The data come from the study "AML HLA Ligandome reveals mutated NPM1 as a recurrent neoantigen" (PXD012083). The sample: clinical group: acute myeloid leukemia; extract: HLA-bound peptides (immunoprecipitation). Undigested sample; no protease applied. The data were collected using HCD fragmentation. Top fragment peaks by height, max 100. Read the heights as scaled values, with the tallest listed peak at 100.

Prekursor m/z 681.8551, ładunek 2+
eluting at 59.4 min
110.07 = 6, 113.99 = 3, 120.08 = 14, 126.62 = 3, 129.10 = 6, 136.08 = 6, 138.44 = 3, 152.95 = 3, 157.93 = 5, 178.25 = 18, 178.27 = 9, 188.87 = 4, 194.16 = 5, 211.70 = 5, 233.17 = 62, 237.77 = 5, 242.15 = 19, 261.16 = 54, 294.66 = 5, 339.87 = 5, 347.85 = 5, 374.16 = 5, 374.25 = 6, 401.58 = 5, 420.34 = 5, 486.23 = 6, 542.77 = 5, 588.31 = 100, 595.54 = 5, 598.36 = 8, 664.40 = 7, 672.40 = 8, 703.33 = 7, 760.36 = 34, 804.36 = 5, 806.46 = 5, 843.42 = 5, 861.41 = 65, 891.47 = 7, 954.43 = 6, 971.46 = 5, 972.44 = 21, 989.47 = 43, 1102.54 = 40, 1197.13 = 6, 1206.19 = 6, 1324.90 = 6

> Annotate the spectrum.
120.08: immonium F
233.17: a_2
242.15: internal-IQ
261.16: b_2
294.66: y_6++
374.25: b_3
486.23: y_10-H2O++
542.77: y_11-H2O++
588.31: y_6
703.33: y_7
760.36: y_8
861.41: y_9
971.46: y_10-H2O
972.44: y_10-NH3
989.47: y_10
1102.54: y_11

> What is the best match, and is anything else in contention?
1) FIIQTGDPTGTGR (0.99)

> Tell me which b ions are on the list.
b2 and b3.

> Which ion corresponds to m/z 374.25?
mz=374.25; ion=b_3; description=the first 3 residues (FII), charge 1+

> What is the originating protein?
Peptidyl-prolyl cis-trans isomerase-like 4 (PPIL4, Q8WUA2), residues 49 to 61.

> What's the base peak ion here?
The peak at m/z 588.31 is y_6: the last 6 residues (PTGTGR), charge 1+.